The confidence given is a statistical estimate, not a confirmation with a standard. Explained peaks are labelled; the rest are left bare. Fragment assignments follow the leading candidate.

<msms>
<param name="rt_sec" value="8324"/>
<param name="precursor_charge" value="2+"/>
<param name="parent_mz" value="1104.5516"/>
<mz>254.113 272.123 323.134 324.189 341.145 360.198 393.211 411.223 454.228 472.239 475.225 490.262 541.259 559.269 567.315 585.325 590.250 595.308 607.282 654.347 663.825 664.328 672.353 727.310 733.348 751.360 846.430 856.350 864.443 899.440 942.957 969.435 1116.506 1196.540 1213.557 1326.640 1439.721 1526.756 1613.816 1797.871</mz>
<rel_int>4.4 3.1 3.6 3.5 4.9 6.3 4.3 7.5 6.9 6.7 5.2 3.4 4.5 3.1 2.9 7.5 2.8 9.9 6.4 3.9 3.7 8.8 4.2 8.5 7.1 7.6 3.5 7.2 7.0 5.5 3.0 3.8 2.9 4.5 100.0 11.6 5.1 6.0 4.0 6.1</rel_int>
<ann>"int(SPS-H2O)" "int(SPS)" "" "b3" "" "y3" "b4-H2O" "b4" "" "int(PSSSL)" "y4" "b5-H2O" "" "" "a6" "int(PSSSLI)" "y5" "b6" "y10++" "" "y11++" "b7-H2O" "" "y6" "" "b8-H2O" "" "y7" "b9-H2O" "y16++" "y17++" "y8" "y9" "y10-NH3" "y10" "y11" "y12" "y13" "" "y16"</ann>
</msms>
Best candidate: (pyro)-QVISPSSSLIPFLEHDDANR
Match confidence: almost certain
Chemical formula: C97H150N26O33; Theoretical neutral mass: 2207.0859 Da; Error: +1.3 ppm; Share of listed intensity explained: 85%; Cleavages seen: 14 of 19; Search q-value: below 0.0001; From protein: DNA-directed RNA polymerase subunit beta (rpoB, O67762); Taxon: Aquifex aeolicus

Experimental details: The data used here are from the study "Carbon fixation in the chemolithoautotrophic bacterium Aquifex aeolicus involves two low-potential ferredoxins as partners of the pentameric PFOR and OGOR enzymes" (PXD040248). Sample source (organism): Aquifex aeolicus. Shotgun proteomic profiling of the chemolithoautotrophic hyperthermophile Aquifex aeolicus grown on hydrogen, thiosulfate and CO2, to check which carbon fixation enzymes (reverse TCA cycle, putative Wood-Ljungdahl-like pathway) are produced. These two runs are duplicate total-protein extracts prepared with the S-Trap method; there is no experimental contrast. Experimental condition: strain: VF5; material: cells; medium: SME mineral medium with H2/CO2 and thiosulfate; time: late exponential phase; extract: soluble fraction. Digestion protease: trypsin. Acquired on Q Exactive with HCD.